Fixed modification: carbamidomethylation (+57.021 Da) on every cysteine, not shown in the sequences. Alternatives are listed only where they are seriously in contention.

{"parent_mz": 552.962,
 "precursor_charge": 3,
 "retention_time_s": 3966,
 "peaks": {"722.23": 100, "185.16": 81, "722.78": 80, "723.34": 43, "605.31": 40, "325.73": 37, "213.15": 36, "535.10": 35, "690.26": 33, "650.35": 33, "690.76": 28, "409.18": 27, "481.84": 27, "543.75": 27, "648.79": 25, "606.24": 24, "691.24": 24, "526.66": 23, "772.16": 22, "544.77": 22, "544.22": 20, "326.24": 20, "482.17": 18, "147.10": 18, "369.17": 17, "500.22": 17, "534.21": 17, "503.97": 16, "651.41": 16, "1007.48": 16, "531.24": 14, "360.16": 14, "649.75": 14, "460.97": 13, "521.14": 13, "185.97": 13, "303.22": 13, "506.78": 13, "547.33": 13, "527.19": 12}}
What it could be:
- GKPAPAEGDPSPALPPR (confidence 90%)
Mods: none
Elemental formula: C73H117N21O23
Calculated monoisotopic mass: 1655.8631 Da
Matched intensity: 30%
Bonds covered: 5 of 16
Protein: Pro-neuregulin-1, membrane-bound isoform (Nrg1, Q6DR98)
Taxon: Mus musculus
Fragment ions:
* 185.16 = y3^2
* 325.73 = y6^2
* 326.24 = b7^2 or a4
* 369.17 = y3
* 460.97 = b10^2
* 482.17 = y4
* 503.97 = y10^2 or b11^2
* 534.21 = y16^3
* 543.75 = b12-18^2
* 650.35 = y6
* 690.26 = b8-18
* 1007.48 = b11

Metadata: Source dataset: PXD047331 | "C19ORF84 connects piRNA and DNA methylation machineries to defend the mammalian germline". The biological source of the sample is Mus musculus. Digestion protease: trypsin. Mass spectrometer Orbitrap Fusion Lumos, fragmentation HCD. Fragment masses are of low resolution, good to about 0.5 m/z.